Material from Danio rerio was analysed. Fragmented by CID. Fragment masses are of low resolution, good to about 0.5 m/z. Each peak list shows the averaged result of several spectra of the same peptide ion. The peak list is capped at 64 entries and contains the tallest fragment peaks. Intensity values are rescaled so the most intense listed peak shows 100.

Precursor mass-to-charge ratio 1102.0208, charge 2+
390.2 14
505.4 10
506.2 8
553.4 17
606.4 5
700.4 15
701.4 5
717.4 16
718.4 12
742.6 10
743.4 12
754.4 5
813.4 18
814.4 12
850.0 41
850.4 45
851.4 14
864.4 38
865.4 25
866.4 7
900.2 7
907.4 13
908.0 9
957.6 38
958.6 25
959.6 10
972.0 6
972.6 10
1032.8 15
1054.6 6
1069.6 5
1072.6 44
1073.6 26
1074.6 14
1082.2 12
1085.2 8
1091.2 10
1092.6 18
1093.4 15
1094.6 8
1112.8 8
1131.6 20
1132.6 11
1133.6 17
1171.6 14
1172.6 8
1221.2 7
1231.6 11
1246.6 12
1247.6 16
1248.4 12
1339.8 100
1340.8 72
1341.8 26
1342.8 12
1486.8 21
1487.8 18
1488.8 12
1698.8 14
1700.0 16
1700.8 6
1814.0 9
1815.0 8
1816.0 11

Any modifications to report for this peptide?
No modification to report.

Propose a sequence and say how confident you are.
1) LFEDPDFPAVDGSLFYSQR [near certain]

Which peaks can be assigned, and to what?
1339.8 is y12, 1340.8 is y12 iso1, 850.4 is y15^2+, 1072.6 is y9, 957.6 is y8, 864.4 is b7, 1073.6 is y9 iso1, 958.6 is y8 iso1, 865.4 is b7 iso1, 1486.8 is y13, 1131.6 is b10, 1487.8 is y13 iso1, 813.4 is y6, 553.4 is y4, 717.4 is b6, 1700.0 is y15 iso1, 700.4 is y5, 390.2 is y3 or b3, 1171.6 is y10, 1698.8 is y15, 907.4 is y16^2+, 1246.6 is b11, 814.4 is y6 iso1, 1132.6 is b10 iso1, 505.4 is b4, 1814.0 is y16 or b16, 1172.6 is y10 iso1, 972.0 is y17^2+, 1054.6 is y9-18, 701.4 is y5 iso1

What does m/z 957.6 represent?
Assignment for m/z 957.6: y8, i.e. the last 8 residues (GSLFYSQR), charge 1+.

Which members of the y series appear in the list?
y4, y5, y6, y8, y9, y10, y12, y13, y15, y16 and y17.

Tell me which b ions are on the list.
b4, b6, b7, b10 and b11.